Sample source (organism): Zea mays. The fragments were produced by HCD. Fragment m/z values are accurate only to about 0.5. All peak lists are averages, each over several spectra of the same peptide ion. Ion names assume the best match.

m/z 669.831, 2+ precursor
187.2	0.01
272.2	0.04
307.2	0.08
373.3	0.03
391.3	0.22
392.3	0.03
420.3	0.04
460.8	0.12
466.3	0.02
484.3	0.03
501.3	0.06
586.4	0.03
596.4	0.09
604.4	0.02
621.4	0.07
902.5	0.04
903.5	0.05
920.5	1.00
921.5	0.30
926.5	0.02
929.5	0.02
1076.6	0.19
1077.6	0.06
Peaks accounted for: 307.2 (y(2)), 391.3 (a(4)), 420.3 (y(3)), 460.8 (y(8)++), 501.3 (y(9)-H2O++), 621.4 (y(5)), 903.5 (y(8)-NH3), 920.5 (y(8)), 921.5 (y(8) isotope), 1076.6 (y(10)), 1077.6 (y(10) isotope)
Candidate: YVGVPAMNSIC(+57.02)K [0.90]
Elemental formula: C58H95N15O17S2
Theoretical neutral mass: 1337.6472 Da
Share of listed intensity explained: 85%
Cleavages seen: 5 of 11
Order taken from the database: Y1-V2, G3-V4, P5-M7, N8-S9, C11-K12